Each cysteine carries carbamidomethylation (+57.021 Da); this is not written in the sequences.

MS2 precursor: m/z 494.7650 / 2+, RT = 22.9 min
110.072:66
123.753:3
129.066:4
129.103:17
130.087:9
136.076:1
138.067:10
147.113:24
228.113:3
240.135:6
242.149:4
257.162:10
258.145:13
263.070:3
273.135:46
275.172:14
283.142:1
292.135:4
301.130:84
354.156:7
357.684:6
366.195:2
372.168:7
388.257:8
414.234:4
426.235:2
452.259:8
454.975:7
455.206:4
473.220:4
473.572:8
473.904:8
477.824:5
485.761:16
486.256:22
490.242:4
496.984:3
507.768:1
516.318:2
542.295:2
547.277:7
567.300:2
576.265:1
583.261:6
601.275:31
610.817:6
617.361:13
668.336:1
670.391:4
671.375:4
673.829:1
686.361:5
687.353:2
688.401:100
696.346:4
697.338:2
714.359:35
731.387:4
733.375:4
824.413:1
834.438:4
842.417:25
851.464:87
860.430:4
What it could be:
- HYATQLQK [99%]
Chemical formula: C44H69N13O13; Calculated monoisotopic mass: 987.5138 Da; Matched intensity: 86%; Bonds covered: 7 of 7; From protein: Signal transducer and activator of transcription 5A (STAT5A, P42229); Observed mass: 987.515 Da; Residues whose order the peaks leave open: none
Peaks accounted for: 110.07: immonium H, 129.10: y1-H2O, 130.09: y1-NH3, 136.08: immonium Y, 147.11: y1, 242.15: int QL, 257.16: y2-H2O, 258.15: y2-NH3, 273.14: a2, 275.17: y2, 292.14: b5-H2O++, 301.13: b2, 354.16: b3-H2O, 357.68: b6++, 372.17: b3, 388.26: y3, 414.23: int ATQL, 426.24: y7++, 455.21: b4-H2O, 473.22: b4, 485.76: parent-H2O++, 486.26: parent-NH3++, 516.32: y4, 583.26: b5-H2O, 601.28: b5, 617.36: y5, 670.39: y6-H2O, 671.38: y6-NH3, 686.36: a6, 688.40: y6, 696.35: b6-H2O, 697.34: b6-NH3, 714.36: b6, 824.41: b7-H2O, 834.44: y7-NH3, 842.42: b7, 851.46: y7

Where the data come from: The specimen is from Homo sapiens. The fragments were produced by HCD.